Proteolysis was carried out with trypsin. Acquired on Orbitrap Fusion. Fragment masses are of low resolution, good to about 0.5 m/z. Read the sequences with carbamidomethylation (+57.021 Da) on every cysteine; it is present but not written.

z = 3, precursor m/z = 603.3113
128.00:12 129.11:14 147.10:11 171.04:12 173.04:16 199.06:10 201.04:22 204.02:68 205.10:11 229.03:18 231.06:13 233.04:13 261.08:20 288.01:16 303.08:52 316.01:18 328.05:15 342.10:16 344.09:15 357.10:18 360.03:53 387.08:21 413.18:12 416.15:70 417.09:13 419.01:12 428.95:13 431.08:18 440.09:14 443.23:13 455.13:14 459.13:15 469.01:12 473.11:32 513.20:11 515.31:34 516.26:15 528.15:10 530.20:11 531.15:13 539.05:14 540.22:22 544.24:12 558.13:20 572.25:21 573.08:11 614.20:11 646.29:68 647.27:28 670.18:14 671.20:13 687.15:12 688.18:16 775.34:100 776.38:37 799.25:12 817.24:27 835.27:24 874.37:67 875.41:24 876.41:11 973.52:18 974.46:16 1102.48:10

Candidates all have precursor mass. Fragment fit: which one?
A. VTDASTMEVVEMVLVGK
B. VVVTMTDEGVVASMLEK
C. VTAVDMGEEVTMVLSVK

VTDASTMEVVEMVLVGK, choice A. Compare the matched b and y ions: 14 for A, 6 for B and 3 for C.

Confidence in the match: confident
Ion assignments: y1 at 147.10, a2 at 173.04, b2 at 201.04, y2 at 204.02, a3 or b6²⁺ at 288.01, y3 at 303.08, b3 at 316.01, b4 at 387.08, y4 at 416.15, y4 isotope at 417.09, y5 at 515.31, y5 isotope at 516.26, y6 at 646.29, y7 at 775.34, y7 isotope at 776.38, b8-H2O at 817.24, b8 at 835.27, y8 at 874.37, y8 isotope at 875.41, y9 at 973.52, y10 at 1102.48